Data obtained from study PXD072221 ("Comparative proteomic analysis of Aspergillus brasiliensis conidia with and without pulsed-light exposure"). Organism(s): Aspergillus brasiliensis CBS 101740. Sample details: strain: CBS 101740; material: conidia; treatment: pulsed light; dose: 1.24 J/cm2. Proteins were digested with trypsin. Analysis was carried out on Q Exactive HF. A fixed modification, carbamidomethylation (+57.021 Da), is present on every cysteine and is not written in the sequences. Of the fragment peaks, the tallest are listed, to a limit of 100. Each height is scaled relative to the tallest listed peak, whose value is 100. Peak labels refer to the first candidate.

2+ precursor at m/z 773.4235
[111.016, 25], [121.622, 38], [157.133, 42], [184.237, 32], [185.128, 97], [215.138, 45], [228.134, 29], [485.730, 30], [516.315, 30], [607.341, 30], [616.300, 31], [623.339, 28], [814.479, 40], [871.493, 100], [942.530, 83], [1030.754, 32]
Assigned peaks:
y9 871.493
b2 185.128
y10 942.530
a2 157.133
y8 814.479
y5 516.315
internal IN 228.134
Possible identities:
1) IAASGGFAGGQINLAAK (highly likely, 90%)
Modified residues: none | Molecular formula: C68H112N20O21 | Monoisotopic mass: 1544.8311 Da | Error: +0.9 ppm | Bonds covered: 5 of 16 | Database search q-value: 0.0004 | Source protein: Pentafunctional AROM polypeptide (ASPBRDRAFT_506980, A0A1L9UP61) | Location: 551-567 | Organism: Aspergillus brasiliensis | Neutral mass: 1544.832 Da | Order not fixed by the main ion series: I1-A2, A3-F7, G10-I12, N13-K17